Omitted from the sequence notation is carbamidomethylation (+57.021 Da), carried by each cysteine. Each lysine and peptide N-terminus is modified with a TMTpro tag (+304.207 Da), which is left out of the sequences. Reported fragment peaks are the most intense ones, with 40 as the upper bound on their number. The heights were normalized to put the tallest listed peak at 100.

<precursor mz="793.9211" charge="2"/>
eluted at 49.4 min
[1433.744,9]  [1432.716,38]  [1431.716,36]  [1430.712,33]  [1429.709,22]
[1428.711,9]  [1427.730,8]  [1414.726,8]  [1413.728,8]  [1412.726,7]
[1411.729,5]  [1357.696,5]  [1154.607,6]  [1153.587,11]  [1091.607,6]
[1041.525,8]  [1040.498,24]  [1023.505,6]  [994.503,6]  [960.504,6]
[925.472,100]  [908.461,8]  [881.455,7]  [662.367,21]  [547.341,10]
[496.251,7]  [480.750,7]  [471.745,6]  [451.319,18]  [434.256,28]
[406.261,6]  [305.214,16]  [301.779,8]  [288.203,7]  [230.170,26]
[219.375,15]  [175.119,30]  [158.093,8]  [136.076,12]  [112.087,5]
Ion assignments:
175.119 → y1 +R
496.251 → y4 +YAS
925.472 → y8
1040.498 → y9 +D
1153.587 → y10 +L
434.256 → b1 +E
547.341 → b2 +L
662.367 → b3 +D
1412.726 → b10
158.093 → y1-NH3
960.504 → b6-H2O
406.261 → a1
112.087 → Imm-R-NH3
136.076 → Imm-Y
305.214 → cleaved tag
1413.728 → b10 isotope
1414.726 → b10 2nd isotope
Interpretation: ELDNTTLYASR 0.99
Formula: C62[13C]7H112N16[15N]2O24
Monoisotopic mass: 1585.8272 Da
Precursor mass error: +0.3 ppm
Intensity explained: 50%
Measured neutral mass: 1585.828 Da
Order not fixed by the main ion series: N4-L7, Y8-S10

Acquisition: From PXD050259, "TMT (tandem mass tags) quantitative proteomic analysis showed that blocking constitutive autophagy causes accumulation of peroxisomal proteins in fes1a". Sample from Arabidopsis thaliana. Conditions of this sample: material: seedlings; medium: MS solid medium. Digest: trypsin. Fragment spectra were generated by HCD and measured on Q Exactive HF.